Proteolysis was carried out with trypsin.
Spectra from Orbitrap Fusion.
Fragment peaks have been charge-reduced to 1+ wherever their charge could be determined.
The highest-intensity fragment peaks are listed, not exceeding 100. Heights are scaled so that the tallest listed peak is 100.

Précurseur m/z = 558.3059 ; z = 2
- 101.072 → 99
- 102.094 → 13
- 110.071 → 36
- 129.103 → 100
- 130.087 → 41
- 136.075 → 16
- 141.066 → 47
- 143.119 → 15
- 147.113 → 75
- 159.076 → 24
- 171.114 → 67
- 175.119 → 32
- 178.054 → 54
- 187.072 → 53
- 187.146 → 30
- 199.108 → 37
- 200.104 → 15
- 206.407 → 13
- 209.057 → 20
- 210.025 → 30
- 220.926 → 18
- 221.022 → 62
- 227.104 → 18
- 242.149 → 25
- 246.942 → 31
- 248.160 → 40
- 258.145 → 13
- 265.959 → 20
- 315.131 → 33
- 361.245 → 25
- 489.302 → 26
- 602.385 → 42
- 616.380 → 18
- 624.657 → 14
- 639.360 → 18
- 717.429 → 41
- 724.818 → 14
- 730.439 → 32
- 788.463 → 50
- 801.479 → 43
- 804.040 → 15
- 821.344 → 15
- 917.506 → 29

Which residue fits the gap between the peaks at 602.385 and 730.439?
A residue mass of 128.059, that of glutamine (Q), matches the observed gap of 128.054.

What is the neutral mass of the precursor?
It is 1114.597 Da, since (m/z − 1.00728) × 2 gives that value.

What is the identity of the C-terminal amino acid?
The residue is lysine (K).

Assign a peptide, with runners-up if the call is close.
ADQAQLQLTK
Match confidence: 0.99

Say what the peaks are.
| m/z | ion |
|---|---|
| 101.072 | imm(Q) |
| 129.103 | y1-18 |
| 130.087 | y1-17 |
| 147.113 | y1 |
| 159.076 | a2 |
| 187.072 | b2 |
| 248.160 | y2 |
| 315.131 | b3 |
| 361.245 | y3 |
| 489.302 | y4 |
| 602.385 | y5 |
| 730.439 | y6 |
| 801.479 | y7 |

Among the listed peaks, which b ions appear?
b2 and b3.